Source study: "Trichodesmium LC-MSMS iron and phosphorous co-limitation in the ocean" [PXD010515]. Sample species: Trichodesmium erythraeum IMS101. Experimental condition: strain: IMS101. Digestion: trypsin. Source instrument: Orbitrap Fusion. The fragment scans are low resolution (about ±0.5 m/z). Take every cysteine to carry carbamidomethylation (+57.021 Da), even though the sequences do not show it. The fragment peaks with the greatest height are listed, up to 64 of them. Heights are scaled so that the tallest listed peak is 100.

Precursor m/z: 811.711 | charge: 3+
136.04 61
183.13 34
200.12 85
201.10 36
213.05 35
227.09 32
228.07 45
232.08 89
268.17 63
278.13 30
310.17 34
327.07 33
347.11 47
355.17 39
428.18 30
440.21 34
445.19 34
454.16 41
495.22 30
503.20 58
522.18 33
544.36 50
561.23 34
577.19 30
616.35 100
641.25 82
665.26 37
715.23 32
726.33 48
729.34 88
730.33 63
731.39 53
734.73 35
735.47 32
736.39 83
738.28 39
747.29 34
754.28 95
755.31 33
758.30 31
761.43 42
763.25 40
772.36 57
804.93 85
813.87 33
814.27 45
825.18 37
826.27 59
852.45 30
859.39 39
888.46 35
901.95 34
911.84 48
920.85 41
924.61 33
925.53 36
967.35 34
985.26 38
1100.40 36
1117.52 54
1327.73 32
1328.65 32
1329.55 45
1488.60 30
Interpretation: HGDEAMIAENNFDM[Oxidation]IILGVDGR
Estimated confidence: confident
Modified residues: oxidation on M14 | Theoretical neutral mass: 2432.1100 Da | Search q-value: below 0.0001 | Protein: DNA-directed RNA polymerase subunit beta' (rpoC2, Q110H3) | Position in protein: 378-399 | Stretches of unproven order: H1-D3, E4-M6, E9-F12, D13-I15, G18-V19, G21-R22
Matched peaks: 232.08 y2; 347.11 y3; 503.20 y5; 616.35 y6; 729.34 y7; 804.93 y14 2+; 310.17 b3; 641.25 b6; 754.28 b7; 1329.55 b12; 665.26 b12 2+; 755.31 b7 iso1